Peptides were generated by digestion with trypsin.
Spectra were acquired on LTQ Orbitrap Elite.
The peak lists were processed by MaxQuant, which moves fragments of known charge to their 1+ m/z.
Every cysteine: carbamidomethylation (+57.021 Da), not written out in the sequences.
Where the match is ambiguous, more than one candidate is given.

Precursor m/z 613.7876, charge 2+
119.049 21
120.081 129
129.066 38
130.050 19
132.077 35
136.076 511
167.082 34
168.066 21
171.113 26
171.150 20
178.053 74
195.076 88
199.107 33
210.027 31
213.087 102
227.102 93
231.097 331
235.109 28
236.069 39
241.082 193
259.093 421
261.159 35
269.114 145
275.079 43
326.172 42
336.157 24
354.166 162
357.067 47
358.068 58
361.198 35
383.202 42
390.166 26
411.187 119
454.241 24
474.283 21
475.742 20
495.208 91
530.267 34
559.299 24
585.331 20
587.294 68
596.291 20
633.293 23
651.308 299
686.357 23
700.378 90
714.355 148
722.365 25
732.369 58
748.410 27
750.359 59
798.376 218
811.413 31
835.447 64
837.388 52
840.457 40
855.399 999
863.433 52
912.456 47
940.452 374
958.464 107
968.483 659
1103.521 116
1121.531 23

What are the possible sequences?
EELGFRPEYS
Confidence: high, 99%
Lower-ranked matches: none

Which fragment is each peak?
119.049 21 unassigned
120.081 129 Imm-F
129.066 38 unassigned
130.050 19 unassigned
132.077 35 unassigned
136.076 511 Imm-Y
167.082 34 unassigned
168.066 21 unassigned
171.113 26 int LG
171.150 20 unassigned
178.053 74 unassigned
195.076 88 unassigned
199.107 33 int PE-CO
210.027 31 unassigned
213.087 102 unassigned
227.102 93 int PE
231.097 331 a2
235.109 28 unassigned
236.069 39 unassigned
241.082 193 b2-H2O
259.093 421 b2
261.159 35 unassigned
269.114 145 y2
275.079 43 unassigned
326.172 42 unassigned
336.157 24 unassigned
354.166 162 b3-H2O
357.067 47 unassigned
358.068 58 unassigned
361.198 35 int GFR
383.202 42 int RPE
390.166 26 int PEY
411.187 119 b4-H2O
454.241 24 unassigned
474.283 21 int LGFR
475.742 20 y8-H2O²⁺
495.208 91 y4
530.267 34 unassigned
559.299 24 unassigned
585.331 20 unassigned
587.294 68 unassigned
596.291 20 unassigned
633.293 23 y5-H2O
651.308 299 y5
686.357 23 unassigned
700.378 90 unassigned
714.355 148 b6-H2O
722.365 25 unassigned
732.369 58 b6
748.410 27 unassigned
750.359 59 unassigned
798.376 218 y6
811.413 31 b7-H2O
835.447 64 unassigned
837.388 52 y7-H2O
840.457 40 unassigned
855.399 999 y7
863.433 52 unassigned
912.456 47 unassigned
940.452 374 b8-H2O
958.464 107 b8
968.483 659 y8
1103.521 116 b9-H2O
1121.531 23 b9

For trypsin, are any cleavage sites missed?
Missed cleavages: none.